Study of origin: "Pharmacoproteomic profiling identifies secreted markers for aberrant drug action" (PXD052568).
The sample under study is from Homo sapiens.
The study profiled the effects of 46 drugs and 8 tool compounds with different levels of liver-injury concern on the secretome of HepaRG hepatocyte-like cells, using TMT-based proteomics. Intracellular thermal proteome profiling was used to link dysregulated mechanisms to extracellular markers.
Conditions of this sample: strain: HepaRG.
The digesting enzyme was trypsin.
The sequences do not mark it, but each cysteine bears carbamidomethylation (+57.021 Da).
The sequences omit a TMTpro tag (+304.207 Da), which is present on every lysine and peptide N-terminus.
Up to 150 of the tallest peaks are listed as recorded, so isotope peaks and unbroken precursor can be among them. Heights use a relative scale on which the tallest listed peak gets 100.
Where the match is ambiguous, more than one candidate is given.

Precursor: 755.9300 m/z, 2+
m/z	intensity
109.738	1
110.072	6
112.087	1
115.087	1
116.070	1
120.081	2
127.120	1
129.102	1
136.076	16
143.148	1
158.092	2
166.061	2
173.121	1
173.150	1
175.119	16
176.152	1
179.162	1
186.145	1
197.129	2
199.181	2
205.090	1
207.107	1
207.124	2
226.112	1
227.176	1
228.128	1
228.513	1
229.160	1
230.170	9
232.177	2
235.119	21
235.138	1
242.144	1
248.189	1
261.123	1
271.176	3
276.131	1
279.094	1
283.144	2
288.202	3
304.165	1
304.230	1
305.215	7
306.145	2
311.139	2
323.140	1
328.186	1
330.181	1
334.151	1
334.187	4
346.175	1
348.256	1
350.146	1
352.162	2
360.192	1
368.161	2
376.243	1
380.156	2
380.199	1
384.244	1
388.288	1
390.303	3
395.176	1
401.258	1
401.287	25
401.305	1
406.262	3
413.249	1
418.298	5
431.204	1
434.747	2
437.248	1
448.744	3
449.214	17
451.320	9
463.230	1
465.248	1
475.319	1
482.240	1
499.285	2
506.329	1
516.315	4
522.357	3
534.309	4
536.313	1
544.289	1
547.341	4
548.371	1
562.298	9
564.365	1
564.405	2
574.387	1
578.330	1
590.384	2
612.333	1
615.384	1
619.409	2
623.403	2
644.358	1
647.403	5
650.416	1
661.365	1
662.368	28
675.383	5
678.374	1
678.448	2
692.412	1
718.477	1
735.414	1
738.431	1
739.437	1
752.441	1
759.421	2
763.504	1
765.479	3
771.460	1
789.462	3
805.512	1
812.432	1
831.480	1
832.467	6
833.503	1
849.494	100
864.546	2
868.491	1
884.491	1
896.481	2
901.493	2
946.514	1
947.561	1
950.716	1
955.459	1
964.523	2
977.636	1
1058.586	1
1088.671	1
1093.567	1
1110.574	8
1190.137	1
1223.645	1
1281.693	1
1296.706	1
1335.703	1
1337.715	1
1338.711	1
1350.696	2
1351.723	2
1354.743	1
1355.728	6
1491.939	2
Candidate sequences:
#1 LEDPHVDIIR (99%)
Modified residues: only the fixed ones
Chemical formula: C61[13C]7H112N16[15N]2O20
Matched intensity: 68%
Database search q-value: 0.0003
Measured neutral mass: 1509.845 Da
Labelled peaks: 110.072 imm. H, 112.087 imm. R-17, 127.120 reporter ion, 158.092 y1-17, 175.119 y1, 199.181 int II-28, 207.124 int PH-28, 227.176 int II, 235.119 int PH, 271.176 y2-17, 288.202 y2, 305.215 whole tag, 328.186 int VDI, 334.187 int PHV, 350.146 int DPH, 352.162 int HVD, 390.303 a1, 401.287 y3, 418.298 b1, 448.744 b5^2, 449.214 int DPHV, 465.248 int HVDI, 499.285 y4-17, 516.315 y4, 547.341 b2, 562.298 int PHVDI, 612.333 b8^2, 615.384 y5, 644.358 b3-18, 662.368 b3, 675.383 int PHVDII, 735.414 y6-17, 752.441 y6, 759.421 b4, 831.480 y7-18, 832.467 y7-17, 849.494 y7, 868.491 a5, 896.481 b5, 946.514 y8-18, 964.523 y8, 1093.567 y9, 1110.574 b7